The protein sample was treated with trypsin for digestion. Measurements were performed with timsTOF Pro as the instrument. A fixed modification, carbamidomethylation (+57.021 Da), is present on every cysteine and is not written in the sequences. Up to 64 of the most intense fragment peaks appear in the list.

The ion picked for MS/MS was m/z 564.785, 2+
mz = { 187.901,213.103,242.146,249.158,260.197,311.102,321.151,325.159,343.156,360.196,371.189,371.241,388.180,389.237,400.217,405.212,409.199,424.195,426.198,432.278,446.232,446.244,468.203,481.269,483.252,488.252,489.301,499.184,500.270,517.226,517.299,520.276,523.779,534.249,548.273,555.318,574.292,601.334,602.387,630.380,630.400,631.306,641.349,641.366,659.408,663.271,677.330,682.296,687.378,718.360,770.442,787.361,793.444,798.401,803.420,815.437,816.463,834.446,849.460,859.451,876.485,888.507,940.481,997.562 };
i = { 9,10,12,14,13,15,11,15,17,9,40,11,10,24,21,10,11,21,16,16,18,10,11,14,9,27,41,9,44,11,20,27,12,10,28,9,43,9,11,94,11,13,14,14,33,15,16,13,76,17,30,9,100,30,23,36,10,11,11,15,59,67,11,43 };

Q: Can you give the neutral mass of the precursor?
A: It comes to 1127.555 Da, via (m/z − 1.00728) × 2.

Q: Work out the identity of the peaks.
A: 260.197 y(2) +LK; 389.237 y(3) +E; 517.299 y(4) +Q; 630.380 y(5) +L; 793.444 y(6) +Y; 940.481 y(7) +M[+15.9949]; 499.184 b(4); 500.270 y(4)-NH3; 876.485 y(7)-CH4SO; 548.273 b(5)-CH4SO; 371.189 int(LQE); 405.212 int(YLQ)

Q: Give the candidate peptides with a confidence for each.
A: STM[+15.9949]YLQELK (99%)

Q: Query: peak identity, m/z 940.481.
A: m/z 940.481: y(7), the last 7 residues (MYLQELK), charge 1+.

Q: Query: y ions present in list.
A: y2, y3, y4, y5, y6 and y7.